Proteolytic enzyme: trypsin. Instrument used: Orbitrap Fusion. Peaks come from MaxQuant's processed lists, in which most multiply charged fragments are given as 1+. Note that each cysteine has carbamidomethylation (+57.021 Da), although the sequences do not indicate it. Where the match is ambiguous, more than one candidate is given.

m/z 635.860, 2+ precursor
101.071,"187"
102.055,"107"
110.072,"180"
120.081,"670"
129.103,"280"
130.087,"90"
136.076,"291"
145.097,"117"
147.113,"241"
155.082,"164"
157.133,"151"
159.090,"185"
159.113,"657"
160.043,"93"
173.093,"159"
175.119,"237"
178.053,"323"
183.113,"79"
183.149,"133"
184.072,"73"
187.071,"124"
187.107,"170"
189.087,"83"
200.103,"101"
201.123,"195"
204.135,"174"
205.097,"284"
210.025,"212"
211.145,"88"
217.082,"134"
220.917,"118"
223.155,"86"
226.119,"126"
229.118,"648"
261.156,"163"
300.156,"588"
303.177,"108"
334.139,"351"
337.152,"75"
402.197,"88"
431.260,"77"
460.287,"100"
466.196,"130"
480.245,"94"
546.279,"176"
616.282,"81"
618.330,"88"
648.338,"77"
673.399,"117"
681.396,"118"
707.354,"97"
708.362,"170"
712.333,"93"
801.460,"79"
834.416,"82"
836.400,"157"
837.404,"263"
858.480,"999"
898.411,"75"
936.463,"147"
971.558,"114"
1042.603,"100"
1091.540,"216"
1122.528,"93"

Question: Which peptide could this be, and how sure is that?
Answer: LDAIGQNVATIR
Confidence in the match: 99%

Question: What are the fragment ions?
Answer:
* 101.07 = imm. Q
* 175.12 = y1
* 201.12 = a2
* 229.12 = b2
* 300.16 = b3
* 460.29 = y4
* 673.40 = y6
* 801.46 = y7
* 858.48 = y8
* 971.56 = y9
* 1042.60 = y10

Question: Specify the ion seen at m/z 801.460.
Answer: The peak at m/z 801.460 comes from y7, that is, the last 7 residues (QNVATIR), charge 1+.